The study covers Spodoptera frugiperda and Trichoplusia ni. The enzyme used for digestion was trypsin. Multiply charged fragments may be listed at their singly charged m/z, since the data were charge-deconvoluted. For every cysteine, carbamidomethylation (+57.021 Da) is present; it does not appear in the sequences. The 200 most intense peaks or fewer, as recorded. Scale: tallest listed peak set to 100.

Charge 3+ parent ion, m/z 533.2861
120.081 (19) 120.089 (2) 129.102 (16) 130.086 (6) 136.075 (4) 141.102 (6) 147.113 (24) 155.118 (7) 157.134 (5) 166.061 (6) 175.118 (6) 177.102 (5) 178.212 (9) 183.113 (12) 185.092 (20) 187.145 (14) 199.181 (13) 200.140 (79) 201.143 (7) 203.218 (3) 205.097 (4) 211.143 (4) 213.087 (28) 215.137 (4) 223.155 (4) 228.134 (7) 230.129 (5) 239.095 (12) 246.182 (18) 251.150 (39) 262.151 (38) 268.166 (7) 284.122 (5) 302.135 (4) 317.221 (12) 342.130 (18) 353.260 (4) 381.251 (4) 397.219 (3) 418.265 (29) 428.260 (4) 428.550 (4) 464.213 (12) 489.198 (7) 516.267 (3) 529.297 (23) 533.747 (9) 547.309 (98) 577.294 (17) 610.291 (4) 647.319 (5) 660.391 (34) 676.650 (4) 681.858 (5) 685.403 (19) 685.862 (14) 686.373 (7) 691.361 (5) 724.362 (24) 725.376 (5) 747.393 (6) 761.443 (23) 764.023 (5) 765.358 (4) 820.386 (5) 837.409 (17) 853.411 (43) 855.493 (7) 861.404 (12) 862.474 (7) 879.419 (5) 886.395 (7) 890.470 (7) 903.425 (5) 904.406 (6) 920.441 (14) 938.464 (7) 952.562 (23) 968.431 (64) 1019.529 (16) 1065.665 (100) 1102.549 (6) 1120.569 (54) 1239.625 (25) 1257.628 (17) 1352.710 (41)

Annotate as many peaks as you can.
147.113 y1 +K
246.182 y2 +V
317.221 y3 +A
418.265 y4 +T
547.309 y5 +E
660.391 y6 +I
761.443 y7 +T
890.470 y8 +E
1019.529 y9 +E
1120.569 y10 +T
1257.628 y11 +H
685.862 y12^2+ +L
228.134 b2 +NI
837.409 b7
938.464 b8 +T
129.102 y1-H2O
130.086 y1-NH3
529.297 y5-H2O
1102.549 y10-H2O
1239.625 y11-H2O
1352.710 y12-H2O
820.386 b7-NH3
920.441 b8-H2O
200.140 a2
187.145 int TI-CO
215.137 int TI
223.155 int LH-CO
251.150 int LH
284.122 int ETA-H2O
302.135 int ETA
201.143 a2 M+1

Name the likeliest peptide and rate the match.
NILHTEETIETAVK 99%

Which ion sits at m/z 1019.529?
The peak at m/z 1019.529 belongs to y9, i.e. the last 9 residues (EETIETAVK), charge 1+.

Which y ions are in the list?
y1, y2, y3, y4, y5, y6, y7, y8, y9, y10, y11 and y12.